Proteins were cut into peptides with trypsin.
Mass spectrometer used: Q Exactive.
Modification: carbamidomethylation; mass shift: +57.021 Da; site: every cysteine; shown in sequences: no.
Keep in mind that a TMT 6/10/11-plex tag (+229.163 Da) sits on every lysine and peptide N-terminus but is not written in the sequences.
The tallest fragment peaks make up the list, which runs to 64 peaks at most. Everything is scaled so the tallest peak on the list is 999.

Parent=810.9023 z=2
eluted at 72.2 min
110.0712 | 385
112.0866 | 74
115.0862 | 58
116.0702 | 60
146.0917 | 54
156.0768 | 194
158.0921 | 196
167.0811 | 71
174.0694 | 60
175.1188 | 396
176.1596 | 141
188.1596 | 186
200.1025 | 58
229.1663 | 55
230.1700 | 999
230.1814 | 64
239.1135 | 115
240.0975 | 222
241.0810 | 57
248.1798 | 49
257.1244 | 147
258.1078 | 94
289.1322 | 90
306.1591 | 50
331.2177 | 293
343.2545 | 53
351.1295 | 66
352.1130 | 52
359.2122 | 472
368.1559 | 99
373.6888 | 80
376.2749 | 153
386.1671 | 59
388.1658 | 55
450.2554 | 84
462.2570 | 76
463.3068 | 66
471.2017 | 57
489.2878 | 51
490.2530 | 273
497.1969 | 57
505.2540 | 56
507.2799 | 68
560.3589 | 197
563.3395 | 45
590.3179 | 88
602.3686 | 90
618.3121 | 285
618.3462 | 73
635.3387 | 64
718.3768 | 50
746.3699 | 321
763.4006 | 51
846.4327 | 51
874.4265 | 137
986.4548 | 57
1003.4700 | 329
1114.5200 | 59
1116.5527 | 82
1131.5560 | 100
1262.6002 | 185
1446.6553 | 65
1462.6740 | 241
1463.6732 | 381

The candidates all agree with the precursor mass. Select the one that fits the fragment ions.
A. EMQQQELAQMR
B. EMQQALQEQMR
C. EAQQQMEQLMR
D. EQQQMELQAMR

(A)
b and y ions matched in the spectrum: 12 for A, 8 for B, 4 for C and 9 for D.

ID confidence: 99%
Interpreted peaks: {"112.0866": "Imm-R-17", "158.0921": "y1-17", "175.1188": "y1", "200.1025": "int AQ", "230.1700": "intact tag", "240.0975": "int QE-18", "257.1244": "int QQ", "258.1078": "int QE", "289.1322": "y2-17", "306.1591": "y2", "331.2177": "a1", "359.2122": "b1", "368.1559": "int QQE-18", "386.1671": "int QQE", "388.1658": "int MQQ", "462.2570": "a2", "490.2530": "b2", "505.2540": "y4", "590.3179": "a3", "618.3121": "b3", "718.3768": "a4", "746.3699": "b4", "846.4327": "a5", "874.4265": "b5", "1003.4700": "b6", "1114.5200": "y9-17", "1116.5527": "b7", "1131.5560": "y9", "1262.6002": "y10"}